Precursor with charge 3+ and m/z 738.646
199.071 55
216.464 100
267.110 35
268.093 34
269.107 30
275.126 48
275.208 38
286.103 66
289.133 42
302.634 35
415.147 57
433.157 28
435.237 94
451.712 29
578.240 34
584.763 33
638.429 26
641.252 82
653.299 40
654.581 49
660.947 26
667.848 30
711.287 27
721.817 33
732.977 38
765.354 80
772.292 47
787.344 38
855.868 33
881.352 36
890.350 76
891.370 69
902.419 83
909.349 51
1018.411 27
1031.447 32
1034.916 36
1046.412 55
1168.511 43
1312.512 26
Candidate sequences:
* [Acetyl]-SSSEAHMHHHEHGSADC[Carbamidomethyl]KK	high
Molecular formula: C88H132N32O32S2
Theoretical neutral mass: 2212.9127 Da
Intensity explained: 75%
Cleavages seen: 11 of 18
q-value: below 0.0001
Residues the ladder does not order: S1-E4, G13-D16
Assignments:
199.071 55 b2-H2O
216.464 100 unassigned
267.110 35 int HE
268.093 34 unassigned
269.107 30 int HM
275.126 48 int HH
275.208 38 y2
286.103 66 b3-H2O
289.133 42 int C[Carbamidomethyl]K
302.634 35 unassigned
415.147 57 b4-H2O
433.157 28 b4
435.237 94 y3
451.712 29 y8²⁺
578.240 34 unassigned
584.763 33 y10²⁺
638.429 26 unassigned
641.252 82 b6
653.299 40 y11²⁺
654.581 49 unassigned
660.947 26 unassigned
667.848 30 unassigned
711.287 27 unassigned
721.817 33 y12²⁺
732.977 38 precursor-NH3³⁺
765.354 80 y7
772.292 47 b7
787.344 38 y13²⁺
855.868 33 y14²⁺
881.352 36 b16-H2O²⁺
890.350 76 b16²⁺
891.370 69 unassigned
902.419 83 y8
909.349 51 b8
1018.411 27 a9
1031.447 32 y9
1034.916 36 unassigned
1046.412 55 b9
1168.511 43 y10
1312.512 26 b11

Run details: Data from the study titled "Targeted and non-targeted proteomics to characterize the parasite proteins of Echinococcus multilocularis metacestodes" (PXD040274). Material from Echinococcus multilocularis was analysed. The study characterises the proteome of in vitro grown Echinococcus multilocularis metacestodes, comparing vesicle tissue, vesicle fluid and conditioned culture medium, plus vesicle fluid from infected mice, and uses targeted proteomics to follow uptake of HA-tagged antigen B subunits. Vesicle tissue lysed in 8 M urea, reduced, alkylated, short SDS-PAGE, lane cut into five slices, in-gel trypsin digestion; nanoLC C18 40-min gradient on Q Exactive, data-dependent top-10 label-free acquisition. Recorded for this sample: material: metacestode vesicle tissue; method: nanoLC C18, Q Exactive, data-dependent label-free. The sample was digested using trypsin. Dissociation method: HCD.